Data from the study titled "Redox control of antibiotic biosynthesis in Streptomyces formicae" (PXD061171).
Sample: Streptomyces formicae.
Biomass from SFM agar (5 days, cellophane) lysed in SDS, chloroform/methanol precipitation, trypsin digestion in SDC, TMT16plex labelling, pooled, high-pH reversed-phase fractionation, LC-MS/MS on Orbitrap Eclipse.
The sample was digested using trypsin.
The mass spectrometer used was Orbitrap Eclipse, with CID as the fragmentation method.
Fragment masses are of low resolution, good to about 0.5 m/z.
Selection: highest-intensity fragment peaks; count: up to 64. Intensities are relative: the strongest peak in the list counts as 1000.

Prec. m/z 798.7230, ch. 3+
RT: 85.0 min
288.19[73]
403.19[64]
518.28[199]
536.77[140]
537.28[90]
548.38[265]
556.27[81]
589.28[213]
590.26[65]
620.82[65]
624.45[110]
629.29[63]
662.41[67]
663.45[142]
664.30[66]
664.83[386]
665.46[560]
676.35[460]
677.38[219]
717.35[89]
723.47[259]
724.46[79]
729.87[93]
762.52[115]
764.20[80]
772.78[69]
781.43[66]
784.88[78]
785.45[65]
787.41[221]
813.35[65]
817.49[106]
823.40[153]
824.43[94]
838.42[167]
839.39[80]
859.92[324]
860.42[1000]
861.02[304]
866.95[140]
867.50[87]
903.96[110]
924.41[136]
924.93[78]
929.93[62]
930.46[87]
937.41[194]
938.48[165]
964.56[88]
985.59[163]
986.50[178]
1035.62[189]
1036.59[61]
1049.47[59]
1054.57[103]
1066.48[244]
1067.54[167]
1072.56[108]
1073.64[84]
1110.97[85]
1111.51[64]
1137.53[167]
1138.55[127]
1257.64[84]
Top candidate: (tmtpro)-TFAVDFSGQAENFSADDLR
Match confidence: 99%
Alternatives: nothing close
Error: +0.5 ppm; Neutral mass: 2393.147 Da
Ion assignments:
288.19[73] y2
403.19[64] y3
518.28[199] y4
536.77[140] unassigned
537.28[90] unassigned
548.38[265] unassigned
556.27[81] unassigned
589.28[213] y5
590.26[65] y5 isotope
620.82[65] unassigned
624.45[110] b3 or y11-H2O^2
629.29[63] b9^2
662.41[67] unassigned
663.45[142] unassigned
664.30[66] unassigned
664.83[386] b10^2
665.46[560] unassigned
676.35[460] y6
677.38[219] y6 isotope
717.35[89] unassigned
723.47[259] b4
724.46[79] b4 isotope
729.87[93] unassigned
762.52[115] unassigned
764.20[80] unassigned
772.78[69] unassigned
781.43[66] unassigned
784.88[78] unassigned
785.45[65] unassigned
787.41[221] unassigned
813.35[65] unassigned
817.49[106] unassigned
823.40[153] y7
824.43[94] y7 isotope
838.42[167] b5
839.39[80] b5 isotope
859.92[324] unassigned
860.42[1000] b13^2
861.02[304] unassigned
866.95[140] unassigned
867.50[87] unassigned
903.96[110] unassigned
924.41[136] unassigned
924.93[78] unassigned
929.93[62] b15-H2O^2
930.46[87] unassigned
937.41[194] y8
938.48[165] unassigned
964.56[88] unassigned
985.59[163] b6
986.50[178] unassigned
1035.62[189] unassigned
1036.59[61] unassigned
1049.47[59] y9-NH3
1054.57[103] unassigned
1066.48[244] y9
1067.54[167] y9 isotope
1072.56[108] b7
1073.64[84] b7 isotope
1110.97[85] unassigned
1111.51[64] b8-H2O
1137.53[167] y10
1138.55[127] y10 isotope
1257.64[84] b9